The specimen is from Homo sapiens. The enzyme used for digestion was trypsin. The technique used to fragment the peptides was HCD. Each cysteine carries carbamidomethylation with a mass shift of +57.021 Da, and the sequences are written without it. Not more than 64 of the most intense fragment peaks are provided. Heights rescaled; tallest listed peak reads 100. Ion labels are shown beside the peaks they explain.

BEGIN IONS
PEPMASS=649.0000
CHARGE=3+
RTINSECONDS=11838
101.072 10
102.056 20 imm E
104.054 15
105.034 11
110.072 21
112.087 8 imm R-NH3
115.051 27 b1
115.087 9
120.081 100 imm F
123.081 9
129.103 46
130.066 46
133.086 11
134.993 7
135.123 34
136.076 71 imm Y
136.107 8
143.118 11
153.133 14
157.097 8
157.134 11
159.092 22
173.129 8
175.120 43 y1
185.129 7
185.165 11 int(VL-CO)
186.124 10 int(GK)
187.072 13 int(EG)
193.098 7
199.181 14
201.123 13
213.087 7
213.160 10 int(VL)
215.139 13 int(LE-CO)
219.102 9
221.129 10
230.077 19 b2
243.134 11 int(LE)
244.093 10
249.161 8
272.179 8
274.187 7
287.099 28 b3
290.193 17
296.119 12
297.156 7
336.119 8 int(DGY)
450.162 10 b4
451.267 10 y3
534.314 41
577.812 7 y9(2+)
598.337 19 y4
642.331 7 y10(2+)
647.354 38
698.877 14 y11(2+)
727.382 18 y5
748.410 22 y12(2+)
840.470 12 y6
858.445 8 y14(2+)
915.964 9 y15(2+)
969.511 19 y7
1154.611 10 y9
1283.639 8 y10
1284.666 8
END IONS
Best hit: (carb)-ADGYVLEGKELEFYLR
ID confidence: 0.90
PTMs: carbamylation on the N-terminus; Explained intensity: 52%; Protein: Small ribosomal subunit protein eS8 (RPS8, P62241); Position in protein: 185-200